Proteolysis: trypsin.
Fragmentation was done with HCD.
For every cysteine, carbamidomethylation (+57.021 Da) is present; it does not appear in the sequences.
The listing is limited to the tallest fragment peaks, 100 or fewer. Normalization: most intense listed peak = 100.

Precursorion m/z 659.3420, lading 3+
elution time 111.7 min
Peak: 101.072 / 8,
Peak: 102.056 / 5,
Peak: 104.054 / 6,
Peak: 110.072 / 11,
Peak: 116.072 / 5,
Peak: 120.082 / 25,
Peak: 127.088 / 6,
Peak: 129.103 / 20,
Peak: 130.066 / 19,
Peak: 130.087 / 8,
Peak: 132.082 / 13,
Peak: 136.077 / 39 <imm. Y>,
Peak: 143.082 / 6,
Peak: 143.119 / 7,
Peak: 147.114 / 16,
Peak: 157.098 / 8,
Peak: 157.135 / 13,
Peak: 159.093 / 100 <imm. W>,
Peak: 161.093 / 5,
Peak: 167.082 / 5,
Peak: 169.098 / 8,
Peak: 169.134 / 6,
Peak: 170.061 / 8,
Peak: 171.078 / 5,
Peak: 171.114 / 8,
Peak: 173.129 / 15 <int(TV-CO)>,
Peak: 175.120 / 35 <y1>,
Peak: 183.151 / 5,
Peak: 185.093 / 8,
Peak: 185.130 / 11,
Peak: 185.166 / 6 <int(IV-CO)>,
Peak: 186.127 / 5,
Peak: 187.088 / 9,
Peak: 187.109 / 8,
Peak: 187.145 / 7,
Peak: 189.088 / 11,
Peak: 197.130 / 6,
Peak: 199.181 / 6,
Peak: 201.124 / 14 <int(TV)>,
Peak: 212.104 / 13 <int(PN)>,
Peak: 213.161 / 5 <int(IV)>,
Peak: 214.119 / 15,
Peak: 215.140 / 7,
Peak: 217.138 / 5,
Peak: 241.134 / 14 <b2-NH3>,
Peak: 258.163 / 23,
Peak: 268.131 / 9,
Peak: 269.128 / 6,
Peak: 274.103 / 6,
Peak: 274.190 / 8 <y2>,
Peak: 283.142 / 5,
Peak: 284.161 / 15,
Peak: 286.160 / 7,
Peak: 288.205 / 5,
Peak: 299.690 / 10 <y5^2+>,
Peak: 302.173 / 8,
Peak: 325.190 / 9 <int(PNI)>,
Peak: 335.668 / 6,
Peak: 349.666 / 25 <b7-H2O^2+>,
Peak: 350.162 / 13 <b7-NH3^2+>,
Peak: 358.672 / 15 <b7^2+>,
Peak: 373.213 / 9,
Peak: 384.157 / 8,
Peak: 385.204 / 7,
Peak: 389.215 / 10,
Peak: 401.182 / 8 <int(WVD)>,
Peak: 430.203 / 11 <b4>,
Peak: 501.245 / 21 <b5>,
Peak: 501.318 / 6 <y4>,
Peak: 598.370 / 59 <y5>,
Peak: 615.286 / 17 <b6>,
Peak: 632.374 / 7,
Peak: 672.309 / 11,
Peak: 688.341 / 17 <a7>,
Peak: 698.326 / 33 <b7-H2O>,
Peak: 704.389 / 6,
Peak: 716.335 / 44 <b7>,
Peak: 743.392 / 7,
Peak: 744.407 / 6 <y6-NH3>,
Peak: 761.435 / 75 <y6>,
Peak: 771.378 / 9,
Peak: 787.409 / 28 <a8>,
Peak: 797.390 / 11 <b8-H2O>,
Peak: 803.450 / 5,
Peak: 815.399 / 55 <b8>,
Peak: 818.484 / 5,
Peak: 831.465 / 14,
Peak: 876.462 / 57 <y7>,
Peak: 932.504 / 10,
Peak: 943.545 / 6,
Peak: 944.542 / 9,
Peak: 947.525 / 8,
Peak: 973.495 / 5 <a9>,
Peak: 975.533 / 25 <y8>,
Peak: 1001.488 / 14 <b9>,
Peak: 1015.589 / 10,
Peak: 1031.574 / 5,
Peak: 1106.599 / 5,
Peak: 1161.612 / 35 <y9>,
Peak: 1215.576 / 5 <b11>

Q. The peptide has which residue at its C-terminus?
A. R = arginine.

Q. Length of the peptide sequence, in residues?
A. Length: 17 residues.

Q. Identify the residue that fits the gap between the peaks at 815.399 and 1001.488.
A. Spacing 186.089 -> tryptophan (W), residue mass 186.079.

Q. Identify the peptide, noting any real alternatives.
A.
- TRGN(+0.98)ANTVWVDYPNIVR [95%]
- TRGNAN(+0.98)TVWVDYPNIVR [5%]

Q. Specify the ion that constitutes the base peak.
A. m/z 159.093 is due to imm. W, that is, the immonium ion of tryptophan.

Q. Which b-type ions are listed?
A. b4, b5, b6, b7, b8, b9 and b11.

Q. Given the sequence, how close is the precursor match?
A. Theory gives m/z 659.3377; the error is then +6.6 ppm.

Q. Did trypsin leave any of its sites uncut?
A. 1, namely after R2.